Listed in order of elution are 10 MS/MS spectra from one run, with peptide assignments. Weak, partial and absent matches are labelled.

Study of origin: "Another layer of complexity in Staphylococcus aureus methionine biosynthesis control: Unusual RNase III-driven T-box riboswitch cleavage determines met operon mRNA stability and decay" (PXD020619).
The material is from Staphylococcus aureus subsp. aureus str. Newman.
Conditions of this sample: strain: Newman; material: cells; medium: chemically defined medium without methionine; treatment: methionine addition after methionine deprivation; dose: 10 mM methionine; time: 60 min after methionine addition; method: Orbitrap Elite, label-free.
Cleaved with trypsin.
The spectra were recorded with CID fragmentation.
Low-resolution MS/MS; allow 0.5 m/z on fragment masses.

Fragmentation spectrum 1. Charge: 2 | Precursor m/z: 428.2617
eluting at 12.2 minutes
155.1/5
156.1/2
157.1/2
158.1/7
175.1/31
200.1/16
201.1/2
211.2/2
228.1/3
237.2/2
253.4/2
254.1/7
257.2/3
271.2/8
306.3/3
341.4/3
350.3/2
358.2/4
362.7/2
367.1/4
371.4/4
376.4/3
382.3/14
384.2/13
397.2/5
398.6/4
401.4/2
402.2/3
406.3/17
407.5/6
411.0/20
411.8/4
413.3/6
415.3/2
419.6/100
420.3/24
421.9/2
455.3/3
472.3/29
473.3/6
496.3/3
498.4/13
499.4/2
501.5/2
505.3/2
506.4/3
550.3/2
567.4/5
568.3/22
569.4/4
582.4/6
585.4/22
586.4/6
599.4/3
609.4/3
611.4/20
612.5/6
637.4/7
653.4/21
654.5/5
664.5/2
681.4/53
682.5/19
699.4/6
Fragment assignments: 419.6 is parent-H2O^2, 681.4 is b6, 175.1 is y1, 568.3 is b5, 585.4 is y5, 653.4 is a6, 682.5 is b6+i, 498.4 is y4, 384.2 is y3-NH3, 271.2 is b2, 254.1 is b2-NH3, 158.1 is y1-NH3, 586.4 is y5+i, 567.4 is y5-H2O, 569.4 is b5+i, 358.2 is b3, 455.3 is b4, 157.1 is y1-H2O, 401.4 is y3, 550.3 is b5-H2O, 499.4 is y4+i
Possible peptides:
1) NRSPLIR	85%
2) something unlisted	15%
PTMs: none
Chemical formula: C36H66N14O10
Monoisotopic mass: 854.5086 Da
Backbone bonds with an ion: 5 of 6
Residues whose order the peaks leave open: N1-R2

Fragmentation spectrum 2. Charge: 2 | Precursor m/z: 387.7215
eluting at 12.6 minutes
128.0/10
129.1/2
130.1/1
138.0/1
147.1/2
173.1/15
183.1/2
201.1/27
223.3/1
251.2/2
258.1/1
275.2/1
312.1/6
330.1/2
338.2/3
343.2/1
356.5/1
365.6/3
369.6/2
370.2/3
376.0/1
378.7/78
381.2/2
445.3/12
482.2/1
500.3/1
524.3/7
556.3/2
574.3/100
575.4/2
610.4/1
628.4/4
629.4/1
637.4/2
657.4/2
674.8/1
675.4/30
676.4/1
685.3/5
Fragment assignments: 574.3 is y5, 378.7 is parent-H2O^2, 675.4 is y6, 201.1 is b2, 173.1 is a2, 445.3 is y4, 312.1 is b3-H2O, 628.4 is b6, 370.2 is y3-H2O, 338.2 is y6^2, 556.3 is y5-H2O, 147.1 is y1, 575.4 is y5+i, 657.4 is y6-H2O, 183.1 is b2-H2O, 330.1 is b3, 629.4 is b6+i, 275.2 is y2, 676.4 is y6+i
Possible peptides:
1) VTEGLQK	80%
2) something unlisted	20%

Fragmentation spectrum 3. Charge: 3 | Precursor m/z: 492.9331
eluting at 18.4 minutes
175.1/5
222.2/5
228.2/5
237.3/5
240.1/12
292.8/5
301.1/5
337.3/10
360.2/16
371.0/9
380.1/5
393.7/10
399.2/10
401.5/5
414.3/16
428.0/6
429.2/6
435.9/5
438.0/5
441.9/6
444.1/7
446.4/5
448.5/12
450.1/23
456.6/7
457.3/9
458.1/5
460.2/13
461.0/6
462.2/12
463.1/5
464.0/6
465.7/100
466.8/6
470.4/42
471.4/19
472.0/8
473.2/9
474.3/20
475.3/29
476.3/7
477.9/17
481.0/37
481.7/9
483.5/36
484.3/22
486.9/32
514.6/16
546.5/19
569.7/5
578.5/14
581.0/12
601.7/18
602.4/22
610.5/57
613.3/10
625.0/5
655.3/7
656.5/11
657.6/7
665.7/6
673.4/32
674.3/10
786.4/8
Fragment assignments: 610.5 is y11^2, 486.9 is parent-H2O^3, 673.4 is y6, 450.1 is y12^3, 602.4 is y5, 546.5 is y10^2, 360.2 is y3, 240.1 is b2-H2O, 393.7 is y7^2 or b7-H2O^2, 337.3 is y6^2 or b6-H2O^2, 473.2 is y4
Possible peptides:
1) EKQGM(+15.99)TLAELGRK	99%
PTMs: oxidation on M5
Chemical formula: C61H109N19O21S
Monoisotopic mass: 1475.7766 Da
Backbone bonds with an ion: 7 of 12
Residues whose order the peaks leave open: G4-L7, G11-K13

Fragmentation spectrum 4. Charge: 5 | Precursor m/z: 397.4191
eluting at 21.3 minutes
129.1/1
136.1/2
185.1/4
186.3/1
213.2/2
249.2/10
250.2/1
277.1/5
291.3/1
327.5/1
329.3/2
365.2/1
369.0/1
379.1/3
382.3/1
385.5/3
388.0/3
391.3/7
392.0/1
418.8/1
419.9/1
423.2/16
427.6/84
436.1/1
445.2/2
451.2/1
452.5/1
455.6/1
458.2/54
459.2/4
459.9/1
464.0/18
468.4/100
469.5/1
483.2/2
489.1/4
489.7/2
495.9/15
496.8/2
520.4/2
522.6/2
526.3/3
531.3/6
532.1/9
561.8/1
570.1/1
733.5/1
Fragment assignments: -
Possible peptides: none found

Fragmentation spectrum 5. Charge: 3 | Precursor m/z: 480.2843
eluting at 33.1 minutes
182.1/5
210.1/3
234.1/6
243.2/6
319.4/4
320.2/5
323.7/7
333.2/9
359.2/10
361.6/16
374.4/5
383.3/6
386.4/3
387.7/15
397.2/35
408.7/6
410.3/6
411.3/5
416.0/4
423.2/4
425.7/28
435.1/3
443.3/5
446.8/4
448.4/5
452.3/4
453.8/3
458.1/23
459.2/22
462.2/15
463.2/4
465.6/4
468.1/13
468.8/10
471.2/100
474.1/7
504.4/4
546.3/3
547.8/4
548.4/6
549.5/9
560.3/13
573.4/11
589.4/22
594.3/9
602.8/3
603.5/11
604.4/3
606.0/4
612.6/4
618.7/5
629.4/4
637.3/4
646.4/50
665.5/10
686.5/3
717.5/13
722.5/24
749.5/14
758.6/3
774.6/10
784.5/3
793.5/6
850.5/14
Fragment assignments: -
Possible peptides: none found

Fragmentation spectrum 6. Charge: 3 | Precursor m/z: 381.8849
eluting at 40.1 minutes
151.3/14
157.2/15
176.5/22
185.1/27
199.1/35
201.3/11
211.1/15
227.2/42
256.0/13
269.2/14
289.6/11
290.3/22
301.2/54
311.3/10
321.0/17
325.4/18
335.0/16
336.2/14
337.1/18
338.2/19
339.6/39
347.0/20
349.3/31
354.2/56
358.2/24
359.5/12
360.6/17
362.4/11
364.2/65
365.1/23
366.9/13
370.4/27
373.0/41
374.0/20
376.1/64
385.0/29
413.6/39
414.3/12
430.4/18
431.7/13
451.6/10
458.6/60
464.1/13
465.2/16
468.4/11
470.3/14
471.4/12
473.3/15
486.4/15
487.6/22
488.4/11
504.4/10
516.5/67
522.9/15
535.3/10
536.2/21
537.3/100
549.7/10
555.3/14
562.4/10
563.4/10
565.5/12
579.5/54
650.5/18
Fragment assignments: 458.6 is y8^2, 301.2 is y3 or b5^2, 385.0 is y7^2, 358.2 is b3-H2O or b6^2, 430.4 is y4, 321.0 is y6^2
Possible peptides:
1) EVFKPIEPGK	45%
2) something unlisted	55%

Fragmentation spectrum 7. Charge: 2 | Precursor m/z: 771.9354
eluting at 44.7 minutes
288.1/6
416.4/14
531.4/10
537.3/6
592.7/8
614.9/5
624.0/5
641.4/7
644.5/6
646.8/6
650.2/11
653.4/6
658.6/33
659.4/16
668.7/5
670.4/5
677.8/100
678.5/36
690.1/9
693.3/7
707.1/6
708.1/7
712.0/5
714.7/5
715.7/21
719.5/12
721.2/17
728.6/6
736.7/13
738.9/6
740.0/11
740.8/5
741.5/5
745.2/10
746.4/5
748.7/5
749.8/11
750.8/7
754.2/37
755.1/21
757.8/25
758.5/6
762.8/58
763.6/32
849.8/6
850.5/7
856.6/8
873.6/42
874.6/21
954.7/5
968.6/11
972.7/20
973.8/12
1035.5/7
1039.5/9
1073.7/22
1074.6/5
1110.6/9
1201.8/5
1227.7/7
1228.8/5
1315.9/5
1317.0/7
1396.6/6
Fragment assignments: 762.8 is parent-H2O^2, 873.6 is y7, 658.6 is y11^2, 1073.7 is y9, 874.6 is y7+i, 715.7 is y12^2, 972.7 is y8, 659.4 is y5, 416.4 is y3, 973.8 is y8+i, 531.4 is y4, 1110.6 is b10-NH3, 690.1 is b12-H2O^2, 641.4 is y5-H2O, 653.4 is b6-NH3, 537.3 is y9^2, 670.4 is b6, 1074.6 is y9+i, 1315.9 is y11, 1201.8 is y10, 954.7 is y8-H2O
Possible peptides:
1) INNQTVTLQDLRK	99%
PTMs: none
Chemical formula: C65H115N21O22
Monoisotopic mass: 1541.8526 Da
Backbone bonds with an ion: 9 of 12
Residues whose order the peaks leave open: T7-L8, L11-K13

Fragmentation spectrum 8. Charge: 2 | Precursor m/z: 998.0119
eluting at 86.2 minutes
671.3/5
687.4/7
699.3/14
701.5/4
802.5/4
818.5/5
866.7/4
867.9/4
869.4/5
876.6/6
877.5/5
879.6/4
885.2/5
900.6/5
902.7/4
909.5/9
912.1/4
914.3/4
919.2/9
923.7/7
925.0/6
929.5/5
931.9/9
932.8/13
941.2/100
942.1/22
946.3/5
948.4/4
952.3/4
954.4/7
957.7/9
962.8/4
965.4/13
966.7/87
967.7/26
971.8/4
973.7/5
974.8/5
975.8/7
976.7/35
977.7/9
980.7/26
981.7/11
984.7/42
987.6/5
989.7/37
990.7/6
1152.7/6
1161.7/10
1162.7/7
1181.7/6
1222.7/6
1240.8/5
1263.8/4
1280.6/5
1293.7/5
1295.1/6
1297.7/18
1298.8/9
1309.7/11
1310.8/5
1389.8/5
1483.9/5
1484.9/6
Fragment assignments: -
Possible peptides: unassigned

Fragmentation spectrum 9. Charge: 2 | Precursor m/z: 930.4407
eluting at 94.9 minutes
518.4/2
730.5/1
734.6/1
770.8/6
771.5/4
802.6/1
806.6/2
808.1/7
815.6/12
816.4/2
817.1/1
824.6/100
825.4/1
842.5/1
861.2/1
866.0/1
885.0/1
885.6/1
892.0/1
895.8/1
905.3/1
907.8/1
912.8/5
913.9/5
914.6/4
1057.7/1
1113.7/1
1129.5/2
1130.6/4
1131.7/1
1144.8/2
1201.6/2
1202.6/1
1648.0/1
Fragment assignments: -
Possible peptides: unknown

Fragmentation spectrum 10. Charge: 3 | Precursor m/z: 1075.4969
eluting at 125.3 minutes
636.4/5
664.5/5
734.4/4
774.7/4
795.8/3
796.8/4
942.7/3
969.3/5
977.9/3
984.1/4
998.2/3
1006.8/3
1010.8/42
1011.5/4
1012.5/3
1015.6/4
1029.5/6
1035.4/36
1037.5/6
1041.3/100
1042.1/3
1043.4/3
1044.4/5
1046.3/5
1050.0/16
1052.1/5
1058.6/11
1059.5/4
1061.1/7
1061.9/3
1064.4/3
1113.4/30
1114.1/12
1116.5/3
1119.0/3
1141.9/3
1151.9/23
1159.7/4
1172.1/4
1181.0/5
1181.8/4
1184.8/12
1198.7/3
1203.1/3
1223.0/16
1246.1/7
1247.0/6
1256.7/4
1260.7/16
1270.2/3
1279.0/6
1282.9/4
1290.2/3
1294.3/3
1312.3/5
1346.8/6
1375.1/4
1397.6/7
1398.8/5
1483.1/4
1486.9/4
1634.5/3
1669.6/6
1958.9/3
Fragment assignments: -
Possible peptides: no reliable match